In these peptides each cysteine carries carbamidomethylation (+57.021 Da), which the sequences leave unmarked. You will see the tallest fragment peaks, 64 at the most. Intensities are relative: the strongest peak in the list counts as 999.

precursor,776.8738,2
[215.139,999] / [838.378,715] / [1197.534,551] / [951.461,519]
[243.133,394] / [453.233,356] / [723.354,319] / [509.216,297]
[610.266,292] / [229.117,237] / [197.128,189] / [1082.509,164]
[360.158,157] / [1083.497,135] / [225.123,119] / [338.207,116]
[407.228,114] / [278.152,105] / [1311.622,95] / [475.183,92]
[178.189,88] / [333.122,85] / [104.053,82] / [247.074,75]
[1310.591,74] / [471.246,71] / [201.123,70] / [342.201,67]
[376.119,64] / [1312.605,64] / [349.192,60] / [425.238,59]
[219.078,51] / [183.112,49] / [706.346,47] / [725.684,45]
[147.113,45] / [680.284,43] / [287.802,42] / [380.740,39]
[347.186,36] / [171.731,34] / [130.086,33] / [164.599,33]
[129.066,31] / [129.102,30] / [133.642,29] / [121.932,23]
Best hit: ELLDMLDLTCAMK
Confidence: near certain
Formula: C65H113N15O22S3; Monoisotopic mass: 1551.7347 Da; Precursor error: -1.0 ppm; Intensity explained: 83%; Bonds covered: 11 of 12; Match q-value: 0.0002; Measured neutral mass: 1551.733 Da; Order not fixed by the main ion series: E1-L2
Marked peaks: 147.113 y1, 278.152 y2, 349.192 y3, 509.216 y4, 610.266 y5, 723.354 y6, 838.378 y7, 951.461 y8, 1082.509 y9, 1197.534 y10, 1310.591 y11, 243.133 b2, 471.246 b4, 129.102 y1-H2O, 130.086 y1-NH3, 225.123 b2-H2O, 338.207 b3-H2O, 453.233 b4-H2O, 215.139 a2, 201.123 int(LD-CO), 219.078 int(DM-CO), 229.117 int(LD), 247.074 int(DM), 333.122 int(TCA), 342.201 int(LLD), 360.158 int(LDM), 475.183 int(DMLD), 104.053 imm(M)

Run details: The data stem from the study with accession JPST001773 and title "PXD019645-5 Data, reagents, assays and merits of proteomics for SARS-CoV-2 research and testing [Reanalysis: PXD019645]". The digest was prepared with trypsin. Tandem mass spectra were obtained on Orbitrap Fusion Lumos.